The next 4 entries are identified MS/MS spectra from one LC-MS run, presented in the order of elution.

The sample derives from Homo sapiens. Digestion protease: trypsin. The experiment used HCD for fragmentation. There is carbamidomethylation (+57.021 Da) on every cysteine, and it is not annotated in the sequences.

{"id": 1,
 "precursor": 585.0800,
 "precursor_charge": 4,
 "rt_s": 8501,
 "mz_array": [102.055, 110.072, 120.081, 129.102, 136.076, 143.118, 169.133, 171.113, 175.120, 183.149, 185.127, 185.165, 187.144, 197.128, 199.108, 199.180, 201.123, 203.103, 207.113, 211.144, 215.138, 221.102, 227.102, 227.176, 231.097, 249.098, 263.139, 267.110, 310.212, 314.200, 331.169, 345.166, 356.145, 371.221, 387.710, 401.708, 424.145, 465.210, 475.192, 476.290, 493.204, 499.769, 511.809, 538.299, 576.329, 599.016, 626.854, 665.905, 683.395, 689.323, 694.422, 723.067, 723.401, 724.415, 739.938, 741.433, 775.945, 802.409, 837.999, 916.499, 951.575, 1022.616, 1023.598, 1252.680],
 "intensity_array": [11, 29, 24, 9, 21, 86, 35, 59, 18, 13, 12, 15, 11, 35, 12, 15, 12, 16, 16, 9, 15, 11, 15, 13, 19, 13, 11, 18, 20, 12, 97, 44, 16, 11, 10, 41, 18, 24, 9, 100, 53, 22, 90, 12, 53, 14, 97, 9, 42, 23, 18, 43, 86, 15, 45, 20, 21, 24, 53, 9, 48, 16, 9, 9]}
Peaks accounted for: 175.120 = y1, 314.200 = y5²⁺, 741.433 = y6, 371.221 = y6²⁺, 951.575 = y8, 476.290 = y8²⁺, 1022.616 = y9, 511.809 = y9²⁺, 576.329 = y10²⁺, 626.854 = y11²⁺, 683.395 = y12²⁺, 739.938 = y13²⁺, 723.067 = y19³⁺, 171.113 = b2, 724.415 = y6-NH3, 143.118 = a2, 183.149 = internal PI-CO, 187.144 = internal LT-CO, 197.128 = internal LT-H2O, 199.180 = internal IL-CO, 203.103 = internal TE-CO, 211.144 = internal PI, 215.138 = internal LT, 227.176 = internal IL, 231.097 = internal TE, 249.098 = internal EH-H2O, 267.110 = internal EH, 689.323 = internal PDEHPI, 102.055 = imm E, 110.072 = imm H, 723.401 = y19³⁺ 13C
Likeliest peptide: VAPDEHPILLTEAPLNPKINR (very strong, 99%)

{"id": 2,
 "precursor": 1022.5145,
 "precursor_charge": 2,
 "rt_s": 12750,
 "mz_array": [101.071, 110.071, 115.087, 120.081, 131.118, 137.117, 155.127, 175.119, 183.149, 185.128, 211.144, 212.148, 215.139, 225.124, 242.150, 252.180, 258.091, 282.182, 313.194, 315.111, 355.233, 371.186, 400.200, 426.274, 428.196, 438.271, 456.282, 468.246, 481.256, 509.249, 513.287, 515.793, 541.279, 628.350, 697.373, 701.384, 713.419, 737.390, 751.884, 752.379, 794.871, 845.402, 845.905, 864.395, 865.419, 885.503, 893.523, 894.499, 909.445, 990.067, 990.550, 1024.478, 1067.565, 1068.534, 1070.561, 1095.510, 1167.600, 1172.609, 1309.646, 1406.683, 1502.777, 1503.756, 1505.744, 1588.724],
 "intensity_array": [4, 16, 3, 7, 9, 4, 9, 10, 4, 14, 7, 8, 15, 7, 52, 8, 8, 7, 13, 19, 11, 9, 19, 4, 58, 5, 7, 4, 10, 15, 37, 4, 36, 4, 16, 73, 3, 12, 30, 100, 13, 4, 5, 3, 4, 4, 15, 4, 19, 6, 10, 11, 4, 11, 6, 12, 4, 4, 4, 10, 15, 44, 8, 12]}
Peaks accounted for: 175.119 = y1, 737.390 = y6, 909.445 = y8, 1024.478 = y9, 1095.510 = y10, 1309.646 = y12, 1406.683 = y13, 1503.756 = y14, 752.379 = y14²⁺, 211.144 = b2, 428.196 = b4, 541.279 = b5, 183.149 = a2, 400.200 = a4, 513.287 = a5, 315.111 = internal PCG, 120.081 = imm F
Likeliest peptide: IPCGLPPTIAN[Deamidated]GDFISTNR (very strong, 99%)

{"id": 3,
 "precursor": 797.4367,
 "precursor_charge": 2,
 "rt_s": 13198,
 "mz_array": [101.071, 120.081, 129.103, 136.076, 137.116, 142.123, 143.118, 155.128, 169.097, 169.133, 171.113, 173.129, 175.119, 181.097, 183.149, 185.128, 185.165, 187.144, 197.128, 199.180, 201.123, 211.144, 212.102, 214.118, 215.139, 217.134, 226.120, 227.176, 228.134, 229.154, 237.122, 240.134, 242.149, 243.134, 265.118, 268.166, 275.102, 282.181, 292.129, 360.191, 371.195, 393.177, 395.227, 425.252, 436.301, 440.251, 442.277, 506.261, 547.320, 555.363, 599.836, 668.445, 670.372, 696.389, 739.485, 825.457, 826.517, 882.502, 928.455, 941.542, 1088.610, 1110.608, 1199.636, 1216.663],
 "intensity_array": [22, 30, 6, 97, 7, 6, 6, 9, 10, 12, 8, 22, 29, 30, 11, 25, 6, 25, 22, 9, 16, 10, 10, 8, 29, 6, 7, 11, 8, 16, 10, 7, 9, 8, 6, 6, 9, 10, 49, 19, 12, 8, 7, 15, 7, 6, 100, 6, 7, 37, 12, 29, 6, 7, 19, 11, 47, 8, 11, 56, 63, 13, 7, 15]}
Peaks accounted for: 175.119 = y1, 442.277 = y4, 555.363 = y5, 668.445 = y6, 739.485 = y7, 826.517 = y8, 941.542 = y9, 1088.610 = y10, 1216.663 = y11, 215.139 = b2, 506.261 = b4, 425.252 = y4-NH3, 1199.636 = y11-NH3, 599.836 = y11-H2O²⁺, 197.128 = b2-H2O, 360.191 = b3-H2O, 187.144 = a2, 143.118 = internal AV-CO, 169.097 = internal PA, 171.113 = internal AV, 183.149 = internal LP-CO, 185.128 = internal AL, 199.180 = internal LL-CO, 211.144 = internal LP, 227.176 = internal LL, 237.122 = internal TY-CO, 265.118 = internal TY, 268.166 = internal PAV, 282.181 = internal LPA, 292.129 = internal YQ, 393.177 = internal TYQ, 101.071 = imm Q, 120.081 = imm F, 136.076 = imm Y
Likeliest peptide: LTYQFDSALLPAVR (very strong, 99%)

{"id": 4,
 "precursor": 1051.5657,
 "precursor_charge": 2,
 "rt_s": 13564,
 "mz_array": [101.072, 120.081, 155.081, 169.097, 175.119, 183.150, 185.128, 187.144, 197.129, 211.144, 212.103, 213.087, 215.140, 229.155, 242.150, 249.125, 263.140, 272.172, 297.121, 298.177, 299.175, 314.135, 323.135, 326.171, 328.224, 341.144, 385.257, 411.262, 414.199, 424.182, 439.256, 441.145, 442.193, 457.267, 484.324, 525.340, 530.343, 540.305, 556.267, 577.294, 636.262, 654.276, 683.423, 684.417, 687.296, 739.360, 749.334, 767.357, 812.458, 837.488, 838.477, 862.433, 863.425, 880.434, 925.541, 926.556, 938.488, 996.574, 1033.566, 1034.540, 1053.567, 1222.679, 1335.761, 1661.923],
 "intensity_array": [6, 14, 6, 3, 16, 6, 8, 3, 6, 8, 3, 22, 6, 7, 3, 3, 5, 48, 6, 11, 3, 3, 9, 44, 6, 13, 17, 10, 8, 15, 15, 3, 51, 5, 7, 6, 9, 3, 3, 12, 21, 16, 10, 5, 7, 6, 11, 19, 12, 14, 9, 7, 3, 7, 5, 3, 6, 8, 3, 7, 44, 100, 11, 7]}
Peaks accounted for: 175.119 = y1, 272.172 = y2, 385.257 = y3, 484.324 = y4, 683.423 = y6, 812.458 = y7, 925.541 = y8, 996.574 = y9, 1222.679 = y11, 1335.761 = y12, 213.087 = b2, 341.144 = b3, 442.193 = b4, 654.276 = b6, 767.357 = b7, 880.434 = b8, 323.135 = b3-H2O, 424.182 = b4-H2O, 636.262 = b6-H2O, 862.433 = b8-H2O, 863.425 = b8-NH3, 414.199 = a4, 739.360 = a7, 183.150 = internal LP-CO, 185.128 = internal AL, 211.144 = internal LP, 314.135 = internal TPD, 326.171 = internal PDL, 439.256 = internal PDLL, 101.072 = imm Q
Likeliest peptide: [Gln->pyro-Glu]-QTQTPDLLPEALEAQVLPR (very strong, 99%)